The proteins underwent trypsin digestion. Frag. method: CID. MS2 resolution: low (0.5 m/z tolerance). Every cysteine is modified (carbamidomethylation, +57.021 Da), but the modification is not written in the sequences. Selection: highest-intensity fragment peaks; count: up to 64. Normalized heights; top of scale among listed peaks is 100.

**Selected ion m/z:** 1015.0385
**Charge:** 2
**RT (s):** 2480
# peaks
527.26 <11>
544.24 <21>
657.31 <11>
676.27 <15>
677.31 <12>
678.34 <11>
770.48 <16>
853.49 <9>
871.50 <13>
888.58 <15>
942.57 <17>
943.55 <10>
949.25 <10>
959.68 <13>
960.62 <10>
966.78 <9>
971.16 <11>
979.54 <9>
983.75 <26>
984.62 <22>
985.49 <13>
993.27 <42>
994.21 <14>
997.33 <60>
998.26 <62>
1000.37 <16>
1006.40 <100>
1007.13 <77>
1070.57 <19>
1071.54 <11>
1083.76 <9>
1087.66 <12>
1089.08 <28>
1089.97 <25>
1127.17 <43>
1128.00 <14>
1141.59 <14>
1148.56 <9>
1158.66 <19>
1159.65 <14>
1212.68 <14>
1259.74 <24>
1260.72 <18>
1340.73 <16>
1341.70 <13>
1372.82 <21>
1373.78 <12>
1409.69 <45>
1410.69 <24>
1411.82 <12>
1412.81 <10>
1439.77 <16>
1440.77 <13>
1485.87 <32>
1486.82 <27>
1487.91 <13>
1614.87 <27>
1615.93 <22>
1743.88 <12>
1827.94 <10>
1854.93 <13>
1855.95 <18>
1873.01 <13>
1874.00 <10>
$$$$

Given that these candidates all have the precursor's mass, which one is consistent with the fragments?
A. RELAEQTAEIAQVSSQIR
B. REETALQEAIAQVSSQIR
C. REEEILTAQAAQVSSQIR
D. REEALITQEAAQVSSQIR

C

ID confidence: very high, 99%
Fragment assignments: y8 888.58, y9 959.68, y10 1087.66, y11 1158.66, y12 1259.74, y13 1372.82, y14 1485.87, y15 1614.87, y16 1743.88, y17 1873.01, b4 544.24, b5 657.31, b6 770.48, b7 871.50, b9 1070.57, b10 1141.59, b11 1212.68, b12 1340.73, b13 1439.77, b17 1854.93, y17-NH3 1855.95, b4-NH3 527.26, b7-H2O 853.49, b8 or y9-NH3 942.57, precursor-H2O²⁺ 1006.40, y9 iso1 960.62, b9 iso1 1071.54, y11 iso1 1159.65, y12 iso1 1260.72, b12 iso1 1341.70, y13 iso1 1373.78, b13 iso1 1440.77, y14 iso1 1486.82, y15 iso1 1615.93, y17 iso1 1874.00